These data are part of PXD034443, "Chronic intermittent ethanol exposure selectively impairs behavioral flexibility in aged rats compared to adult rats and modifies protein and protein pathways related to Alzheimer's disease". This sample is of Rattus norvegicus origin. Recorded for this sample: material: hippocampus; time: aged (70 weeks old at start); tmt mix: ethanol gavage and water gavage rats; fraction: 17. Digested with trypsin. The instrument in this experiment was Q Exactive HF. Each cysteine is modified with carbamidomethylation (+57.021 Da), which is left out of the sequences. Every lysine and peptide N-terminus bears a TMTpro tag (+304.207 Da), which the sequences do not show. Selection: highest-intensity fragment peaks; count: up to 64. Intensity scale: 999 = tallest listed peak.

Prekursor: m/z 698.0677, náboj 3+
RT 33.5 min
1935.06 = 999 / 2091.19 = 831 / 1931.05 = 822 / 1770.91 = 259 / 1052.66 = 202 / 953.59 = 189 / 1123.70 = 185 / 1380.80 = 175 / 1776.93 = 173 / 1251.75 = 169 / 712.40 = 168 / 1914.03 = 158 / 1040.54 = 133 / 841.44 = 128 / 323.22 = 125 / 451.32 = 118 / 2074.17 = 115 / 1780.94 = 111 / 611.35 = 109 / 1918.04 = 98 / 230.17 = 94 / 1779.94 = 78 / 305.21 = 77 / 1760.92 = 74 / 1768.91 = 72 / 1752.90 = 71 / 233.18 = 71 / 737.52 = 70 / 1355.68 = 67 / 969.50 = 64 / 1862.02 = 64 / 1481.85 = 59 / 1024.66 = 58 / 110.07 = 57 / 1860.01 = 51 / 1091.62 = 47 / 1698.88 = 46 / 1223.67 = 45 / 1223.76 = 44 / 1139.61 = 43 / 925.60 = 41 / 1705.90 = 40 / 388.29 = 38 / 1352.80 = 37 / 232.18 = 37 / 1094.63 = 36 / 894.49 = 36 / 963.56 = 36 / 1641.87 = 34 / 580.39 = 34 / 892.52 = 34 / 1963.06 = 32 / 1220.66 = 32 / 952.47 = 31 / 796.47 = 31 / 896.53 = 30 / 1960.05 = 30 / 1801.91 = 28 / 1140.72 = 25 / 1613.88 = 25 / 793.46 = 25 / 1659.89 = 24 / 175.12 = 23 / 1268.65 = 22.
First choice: KSEVAQETCK, probability 99%
Modified residues: only the fixed ones
Chemical formula: C71[13C]21H157N17[15N]6O28S
Monoisotopic mass: 2091.1816 Da
Precursor error: -0.1 ppm
Share of listed intensity explained: 31%
Backbone bonds with an ion: 9 of 9
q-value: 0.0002
Protein's organism: Rattus norvegicus
Observed mass: 2091.181 Da
Residues the ladder does not order: none
Fragment matches: 1052.66 b4; 953.59 b3; 1123.70 b5; 1380.80 b7; 1251.75 b6; 712.40 y3; 1040.54 y6; 841.44 y4; 451.32 y1; 611.35 y2; 305.21 intact tag; 737.52 b1; 1355.68 y9; 969.50 y5; 1481.85 b8; 1024.66 a4; 1223.76 a6; 1139.61 y7; 925.60 a3; 1352.80 a7; 1641.87 b9; 952.47 y5-NH3; 1613.88 a9; 1268.65 y8